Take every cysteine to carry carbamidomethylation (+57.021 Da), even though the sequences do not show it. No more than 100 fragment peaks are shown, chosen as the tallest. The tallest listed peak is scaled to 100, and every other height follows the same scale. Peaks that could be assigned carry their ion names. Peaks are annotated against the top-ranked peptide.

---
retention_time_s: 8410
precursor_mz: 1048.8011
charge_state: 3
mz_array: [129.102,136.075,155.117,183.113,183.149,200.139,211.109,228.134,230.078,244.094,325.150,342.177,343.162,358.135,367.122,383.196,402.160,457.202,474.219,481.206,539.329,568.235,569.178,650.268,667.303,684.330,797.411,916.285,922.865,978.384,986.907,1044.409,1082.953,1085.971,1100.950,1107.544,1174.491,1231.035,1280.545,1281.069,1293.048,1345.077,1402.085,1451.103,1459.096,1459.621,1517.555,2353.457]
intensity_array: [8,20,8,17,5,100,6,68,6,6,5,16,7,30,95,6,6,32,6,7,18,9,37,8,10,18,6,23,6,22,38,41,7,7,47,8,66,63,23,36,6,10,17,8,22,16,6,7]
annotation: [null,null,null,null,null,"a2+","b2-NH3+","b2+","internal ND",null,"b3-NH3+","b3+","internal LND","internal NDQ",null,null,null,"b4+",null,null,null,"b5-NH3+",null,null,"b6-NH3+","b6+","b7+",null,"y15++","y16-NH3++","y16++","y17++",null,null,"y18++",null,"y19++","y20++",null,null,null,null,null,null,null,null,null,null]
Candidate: NLNDQVLFIDQGNRPLFEDM[+31.9898]TDSDCR
Match confidence: doubtful
Runners-up: -
Observed mass: 3143.381 Da

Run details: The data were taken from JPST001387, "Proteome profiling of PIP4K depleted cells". The analysed material came from Homo sapiens. Proteins were digested with trypsin. Run on Q Exactive.